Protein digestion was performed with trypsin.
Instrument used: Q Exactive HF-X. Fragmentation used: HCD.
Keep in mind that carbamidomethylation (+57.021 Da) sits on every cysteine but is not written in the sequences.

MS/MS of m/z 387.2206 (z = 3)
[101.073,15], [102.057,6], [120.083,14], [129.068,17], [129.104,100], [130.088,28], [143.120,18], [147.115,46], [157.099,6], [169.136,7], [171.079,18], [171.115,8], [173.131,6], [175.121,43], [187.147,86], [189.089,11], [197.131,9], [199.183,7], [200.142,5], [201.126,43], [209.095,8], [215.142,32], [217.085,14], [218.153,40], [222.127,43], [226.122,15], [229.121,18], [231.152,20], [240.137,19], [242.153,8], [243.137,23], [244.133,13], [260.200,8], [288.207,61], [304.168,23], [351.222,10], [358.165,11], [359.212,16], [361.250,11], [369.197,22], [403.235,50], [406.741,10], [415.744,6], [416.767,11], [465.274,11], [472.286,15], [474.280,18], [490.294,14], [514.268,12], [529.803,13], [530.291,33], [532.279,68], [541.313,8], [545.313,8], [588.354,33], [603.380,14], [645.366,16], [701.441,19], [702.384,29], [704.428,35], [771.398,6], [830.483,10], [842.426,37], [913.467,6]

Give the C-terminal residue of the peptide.
Arginine, R.

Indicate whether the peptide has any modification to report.
The answer is no.

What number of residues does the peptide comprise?
It contains 10 residues.

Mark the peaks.
175.121: y(1) +R
288.207: y(2) +I
403.235: y(3) +D
588.354: y(5) +GK
701.441: y(6) +I
351.222: y(6)++
830.483: y(7) +E
415.744: y(7)++
472.286: y(8)++ +L
529.803: y(9)++ +D
217.085: b(2) +TD
406.741: y(7)-H2O++
189.089: a(2)
358.165: int. DLE
102.057: imm E

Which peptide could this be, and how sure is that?
  TDLEIGKDIR (99%)
Likely co-fragmented peptide: TLDKTIETLK (3+), giving y(1) 147.115, b(2) 215.142, y(2) 260.200, y(3) 361.250, y(4) 490.294, y(5) 603.380, y(6) 704.428